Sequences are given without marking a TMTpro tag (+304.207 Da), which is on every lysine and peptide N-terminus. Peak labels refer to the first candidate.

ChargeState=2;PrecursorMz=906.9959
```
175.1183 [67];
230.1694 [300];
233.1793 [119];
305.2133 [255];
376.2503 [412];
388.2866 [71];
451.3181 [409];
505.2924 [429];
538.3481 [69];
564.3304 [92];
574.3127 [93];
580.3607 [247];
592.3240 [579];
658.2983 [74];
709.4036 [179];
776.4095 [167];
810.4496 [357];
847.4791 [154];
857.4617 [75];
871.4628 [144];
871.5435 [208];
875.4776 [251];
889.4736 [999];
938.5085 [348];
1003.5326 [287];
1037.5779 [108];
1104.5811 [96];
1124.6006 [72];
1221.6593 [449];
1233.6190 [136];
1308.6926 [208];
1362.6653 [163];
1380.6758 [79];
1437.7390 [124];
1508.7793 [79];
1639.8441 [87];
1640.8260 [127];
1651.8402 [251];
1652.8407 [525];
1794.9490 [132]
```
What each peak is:
| m/z | ion |
|---|---|
| 451.3181 | y1 +K |
| 580.3607 | y2 +E |
| 709.4036 | y3 +E |
| 810.4496 | y4 +T |
| 938.5085 | y5 +Q |
| 1037.5779 | y6 +V |
| 1124.6006 | y7 +S |
| 1221.6593 | y8 +P |
| 1308.6926 | y9 +S |
| 1437.7390 | y10 +E |
| 376.2503 | b1 +A |
| 505.2924 | b2 +E |
| 592.3240 | b3 +S |
| 776.4095 | b5 +PS |
| 875.4776 | b6 +V |
| 1003.5326 | b7 +Q |
| 1104.5811 | b8 +T |
| 1233.6190 | b9 +E |
| 1362.6653 | b10 +E |
| 574.3127 | b3-H2O |
| 857.4617 | b6-H2O |
| 564.3304 | a3 |
| 847.4791 | a6 |
| 305.2133 | whole tag |
Peptide candidates: {"AESPSVQTEEK": "almost certain, 99%"}
Modified residues: only the fixed ones
Theoretical neutral mass: 1811.9762 Da
Precursor mass error: +0.6 ppm
Explained intensity: 63%
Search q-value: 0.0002
Protein: Cell cycle progression protein 1 (Ccpg1, Q640L3)

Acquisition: The sample material stems from Mus musculus. Sample conditions: strain: C57BL/6J; genotype: wild type; mixed in run: ages 6, 15, 24 and 30 months. Enzyme: trypsin. The instrument in this experiment was Orbitrap Fusion Lumos.